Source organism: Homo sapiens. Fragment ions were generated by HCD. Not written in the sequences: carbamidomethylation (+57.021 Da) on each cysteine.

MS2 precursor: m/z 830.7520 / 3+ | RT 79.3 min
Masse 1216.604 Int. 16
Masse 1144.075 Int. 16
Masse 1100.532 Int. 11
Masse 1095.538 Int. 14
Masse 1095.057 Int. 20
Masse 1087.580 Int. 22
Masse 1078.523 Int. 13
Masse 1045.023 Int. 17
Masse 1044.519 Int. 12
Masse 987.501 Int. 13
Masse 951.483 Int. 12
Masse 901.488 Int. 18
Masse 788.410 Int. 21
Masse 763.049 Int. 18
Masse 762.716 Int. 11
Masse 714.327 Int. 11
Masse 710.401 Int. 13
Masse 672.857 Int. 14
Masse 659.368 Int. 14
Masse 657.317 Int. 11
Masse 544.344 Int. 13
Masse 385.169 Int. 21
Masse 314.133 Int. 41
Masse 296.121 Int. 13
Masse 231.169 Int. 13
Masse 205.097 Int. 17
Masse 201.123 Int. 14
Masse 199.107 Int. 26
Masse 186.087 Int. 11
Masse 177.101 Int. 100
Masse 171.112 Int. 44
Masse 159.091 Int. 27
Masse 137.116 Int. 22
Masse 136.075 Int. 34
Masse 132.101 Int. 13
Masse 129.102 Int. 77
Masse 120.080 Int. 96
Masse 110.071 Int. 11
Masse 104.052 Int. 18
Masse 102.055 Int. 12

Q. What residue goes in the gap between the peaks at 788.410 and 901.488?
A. It works out to 113.078, which fits leucine or isoleucine (L/I) (residue mass 113.084).

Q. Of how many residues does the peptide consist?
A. 22 amino acid residues.

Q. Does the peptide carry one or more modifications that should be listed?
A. No reportable modification.

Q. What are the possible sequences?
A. GFPTDATLDDIKEWLEDKGQVL
Confidence: 99%

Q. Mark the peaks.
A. 102.055 [immonium E]; 120.080 [immonium F]; 132.101 [y1]; 159.091 [immonium W]; 171.112 [internal-PT-CO]; 177.101 [a2]; 186.087 [internal-GQ]; 199.107 [internal-PT]; 205.097 [b2]; 231.169 [y2]; 296.121 [internal-PTD-H2O]; 314.133 [internal-PTD]; 385.169 [internal-PTDA]; 544.344 [y5]; 659.368 [y6]; 672.857 [y11++]; 762.716 [y20+++]; 763.049 [y20+++ M+1]; 788.410 [y7]; 901.488 [y8]; 951.483 [y16++]; 1044.519 [y18++]; 1045.023 [y18++ M+1]; 1087.580 [y9]; 1095.057 [y19++]; 1216.604 [y10]